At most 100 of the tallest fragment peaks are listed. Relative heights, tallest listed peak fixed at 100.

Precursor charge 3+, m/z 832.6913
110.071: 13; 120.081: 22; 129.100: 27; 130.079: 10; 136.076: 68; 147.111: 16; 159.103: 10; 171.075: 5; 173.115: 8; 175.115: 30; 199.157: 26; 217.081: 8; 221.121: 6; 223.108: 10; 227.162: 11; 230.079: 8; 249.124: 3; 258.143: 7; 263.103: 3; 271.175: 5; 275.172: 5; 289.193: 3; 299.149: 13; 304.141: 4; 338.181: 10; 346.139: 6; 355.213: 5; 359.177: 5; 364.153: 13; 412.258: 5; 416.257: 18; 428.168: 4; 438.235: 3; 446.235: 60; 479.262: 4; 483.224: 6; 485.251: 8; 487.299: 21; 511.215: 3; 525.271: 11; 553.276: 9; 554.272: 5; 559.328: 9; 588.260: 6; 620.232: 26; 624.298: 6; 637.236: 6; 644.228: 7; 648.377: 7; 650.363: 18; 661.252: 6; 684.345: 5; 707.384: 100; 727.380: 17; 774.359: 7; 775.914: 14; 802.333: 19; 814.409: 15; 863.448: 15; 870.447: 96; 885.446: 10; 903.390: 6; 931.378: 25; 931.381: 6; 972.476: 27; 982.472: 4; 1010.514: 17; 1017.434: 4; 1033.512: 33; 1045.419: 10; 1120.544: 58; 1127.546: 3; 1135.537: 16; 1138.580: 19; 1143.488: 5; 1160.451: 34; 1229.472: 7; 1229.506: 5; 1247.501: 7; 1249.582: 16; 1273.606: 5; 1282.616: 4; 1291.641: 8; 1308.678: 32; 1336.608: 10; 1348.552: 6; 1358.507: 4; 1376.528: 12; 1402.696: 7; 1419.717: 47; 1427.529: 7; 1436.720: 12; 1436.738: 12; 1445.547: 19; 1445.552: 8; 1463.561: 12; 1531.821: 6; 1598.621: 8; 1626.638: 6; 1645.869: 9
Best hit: (-17.03)-QM(+15.99)EQSWENQSESKMQLDENR - high, 85%; else anything else - very low, 15%
PTMs: cyclisation to pyroglutamate on the N-terminus and oxidation on M2
Chemical formula: C100H154N30O41S2
Mass error: +7.7 ppm
Intensity explained: 15%
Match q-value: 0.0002
Protein match: Dystonin (EOD39_14419, A0A662YMN3)
Neutral mass: 2495.052 Da
Order not fixed by the main ion series: Q1-Q9, K13-M14, Q15-R20
Annotation: y_6 = 774.359, y_8 = 1033.512, y_9 = 1120.544, b_9 = 1160.451, b_10-H2O = 1229.472, y_10 = 1249.582, y_11 = 1336.608, b_11-H2O = 1358.507, b_11 = 1376.528, b_12-H2O = 1445.547, b_12 = 1463.561

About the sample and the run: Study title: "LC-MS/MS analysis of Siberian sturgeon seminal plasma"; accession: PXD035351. Taxonomy: Acipenser baerii. Conditions of this sample: material: seminal plasma; treatment: LH-RH injection. The peptides come from proteins digested with trypsin. The spectra were recorded on Orbitrap Exploris 480.